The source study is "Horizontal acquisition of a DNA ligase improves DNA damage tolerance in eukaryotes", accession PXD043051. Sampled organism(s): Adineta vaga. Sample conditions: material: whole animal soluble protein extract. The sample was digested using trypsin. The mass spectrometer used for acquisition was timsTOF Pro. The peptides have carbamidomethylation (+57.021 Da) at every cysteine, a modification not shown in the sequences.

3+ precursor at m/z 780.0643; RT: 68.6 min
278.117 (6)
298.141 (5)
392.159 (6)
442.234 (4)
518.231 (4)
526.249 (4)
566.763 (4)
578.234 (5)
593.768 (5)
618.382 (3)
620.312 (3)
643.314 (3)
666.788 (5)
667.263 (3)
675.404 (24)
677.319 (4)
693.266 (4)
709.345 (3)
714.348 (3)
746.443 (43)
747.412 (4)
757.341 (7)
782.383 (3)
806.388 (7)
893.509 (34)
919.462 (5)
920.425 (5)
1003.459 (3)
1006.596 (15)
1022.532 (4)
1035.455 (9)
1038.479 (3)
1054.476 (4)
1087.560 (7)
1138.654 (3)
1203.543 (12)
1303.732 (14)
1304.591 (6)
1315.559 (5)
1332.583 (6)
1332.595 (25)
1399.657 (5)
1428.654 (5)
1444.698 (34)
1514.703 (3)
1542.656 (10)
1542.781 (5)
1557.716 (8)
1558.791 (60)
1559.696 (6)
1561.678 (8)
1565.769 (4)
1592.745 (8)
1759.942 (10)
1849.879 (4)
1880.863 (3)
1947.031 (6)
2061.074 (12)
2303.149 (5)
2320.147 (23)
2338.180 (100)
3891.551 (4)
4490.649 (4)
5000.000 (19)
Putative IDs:
1. YNNWDKVDPAELFAGETLKK (99%)
PTMs: none
Precursor mass error: +3.0 ppm
Residues the ladder does not order: Y1-N2, K6-V7, E16-K20
Peaks accounted for: 278.117 = b2 | 298.141 = int. PAE | 392.159 = b3 | 518.231 = b8++ | 566.763 = b9++ | 578.234 = b4 | 593.768 = b10-NH3++ | 618.382 = y5 | 666.788 = b11++ | 675.404 = y6 | 693.266 = b5 | 746.443 = y7 | 893.509 = y8 | 920.425 = b7 | 1006.596 = y9 | 1022.532 = y18-NH3++ | 1035.455 = b8 | 1203.543 = b10 | 1303.732 = y12 | 1304.591 = a11 | 1315.559 = b11-NH3 | 1332.583 = b11 | 1428.654 = b12-NH3 | 1592.745 = b13 | 1947.031 = y17 | 2061.074 = y18 | 2338.180 = precursor